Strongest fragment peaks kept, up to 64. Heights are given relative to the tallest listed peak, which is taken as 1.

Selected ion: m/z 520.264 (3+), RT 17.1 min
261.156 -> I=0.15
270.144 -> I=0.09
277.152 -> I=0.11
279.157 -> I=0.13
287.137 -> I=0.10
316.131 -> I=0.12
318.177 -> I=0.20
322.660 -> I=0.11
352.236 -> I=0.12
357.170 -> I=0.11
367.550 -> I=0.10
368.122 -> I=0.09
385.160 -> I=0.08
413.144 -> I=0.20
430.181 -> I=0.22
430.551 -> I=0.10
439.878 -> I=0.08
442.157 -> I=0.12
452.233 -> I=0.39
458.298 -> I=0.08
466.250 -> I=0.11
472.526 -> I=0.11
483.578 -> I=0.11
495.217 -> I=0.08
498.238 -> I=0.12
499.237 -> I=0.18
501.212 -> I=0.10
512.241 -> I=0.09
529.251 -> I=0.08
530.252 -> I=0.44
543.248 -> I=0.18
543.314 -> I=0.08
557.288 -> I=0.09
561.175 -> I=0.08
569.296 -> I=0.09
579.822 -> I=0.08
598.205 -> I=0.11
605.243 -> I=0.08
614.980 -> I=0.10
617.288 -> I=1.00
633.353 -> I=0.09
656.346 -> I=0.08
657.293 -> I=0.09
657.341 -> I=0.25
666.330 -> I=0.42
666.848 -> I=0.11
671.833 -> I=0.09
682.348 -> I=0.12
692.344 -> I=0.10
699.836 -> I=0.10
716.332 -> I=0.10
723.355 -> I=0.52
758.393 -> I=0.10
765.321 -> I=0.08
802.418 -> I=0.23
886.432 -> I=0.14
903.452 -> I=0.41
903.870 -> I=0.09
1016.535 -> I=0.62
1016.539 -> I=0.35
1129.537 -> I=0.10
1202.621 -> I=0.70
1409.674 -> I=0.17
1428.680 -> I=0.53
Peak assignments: y6 (617.29); y10 (1202.62); y9 (1016.54); y12-17 (1428.68); y12(2+) (723.36); y5 (530.25); y11(2+) (666.33); y8 (903.45); y8(2+) (452.23); y7 (802.42); y3 (318.18); b4 (543.25); y2 (261.16); y8-17 (886.43); int EW (316.13); b3 (357.17); y5-18 (512.24); b5 (656.35)
First choice: INEWLTK[Carbamidomethyl]SPDGNK
Reliability: highly likely, 90%
Other possibilities: n/a
Molecular formula: C68H107N19O23
Matched intensity: 55%
Cleavages seen: 10 of 12
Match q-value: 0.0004
Protein: Caldesmon 1 (Cald1, E9QA15)
Order not fixed by the main ion series: P9-D10, N12-K13

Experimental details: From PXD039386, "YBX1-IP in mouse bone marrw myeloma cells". Sample source (organism): Mus musculus. Proteins interacting with YBX1 were immunoprecipitated from total lysate of mouse bone marrow myeloma cells using a YBX1 antibody and identified by mass spectrometry. Conditions of this sample: material: bone marrow myeloma cells; treatment: immunoprecipitation with anti-YBX1 antibody; extract: YBX1 immunoprecipitate, in-gel trypsin digest. Protease: trypsin. The instrument was Q Exactive HF, and the fragmentation method was CID.